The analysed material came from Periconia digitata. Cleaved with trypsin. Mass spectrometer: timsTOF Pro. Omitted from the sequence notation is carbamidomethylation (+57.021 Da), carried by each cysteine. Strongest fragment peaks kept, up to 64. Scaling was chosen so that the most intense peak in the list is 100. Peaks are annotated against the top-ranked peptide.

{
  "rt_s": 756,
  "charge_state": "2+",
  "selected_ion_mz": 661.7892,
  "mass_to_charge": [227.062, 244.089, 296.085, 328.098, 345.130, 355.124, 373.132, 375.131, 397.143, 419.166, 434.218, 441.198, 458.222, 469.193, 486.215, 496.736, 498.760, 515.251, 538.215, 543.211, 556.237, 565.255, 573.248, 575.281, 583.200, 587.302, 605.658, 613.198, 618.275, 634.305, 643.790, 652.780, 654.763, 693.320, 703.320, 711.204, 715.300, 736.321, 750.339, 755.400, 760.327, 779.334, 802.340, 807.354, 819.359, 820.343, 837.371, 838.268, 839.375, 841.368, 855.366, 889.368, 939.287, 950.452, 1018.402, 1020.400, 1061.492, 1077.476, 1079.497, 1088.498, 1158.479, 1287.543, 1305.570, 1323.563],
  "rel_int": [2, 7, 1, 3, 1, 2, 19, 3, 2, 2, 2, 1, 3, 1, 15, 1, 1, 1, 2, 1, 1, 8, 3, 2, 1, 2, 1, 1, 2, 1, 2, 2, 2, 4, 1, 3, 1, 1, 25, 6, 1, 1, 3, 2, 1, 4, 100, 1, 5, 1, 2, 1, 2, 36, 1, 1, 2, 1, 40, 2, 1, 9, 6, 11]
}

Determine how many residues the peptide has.
Number of residues: 12.

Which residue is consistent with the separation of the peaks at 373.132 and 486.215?
Gap of 113.083 observed, consistent with residue mass 113.084 for leucine or isoleucine (L/I).

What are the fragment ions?
227.062,b_2-NH3
244.089,b_2
355.124,b_3-H2O
373.132,b_3
434.218,y_4
458.222,a_4
469.193,b_4-NH3
486.215,b_4
565.255,y_5
573.248,b_5
652.780,precursor-H2O²⁺
693.320,y_6
750.339,y_7
819.359,y_8-H2O
820.343,y_8-NH3
837.371,y_8
889.368,b_8
950.452,y_9
1018.402,b_9
1061.492,y_10-H2O
1079.497,y_10
1158.479,b_11-H2O

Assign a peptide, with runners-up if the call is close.
DQEISGQMEASK (99%)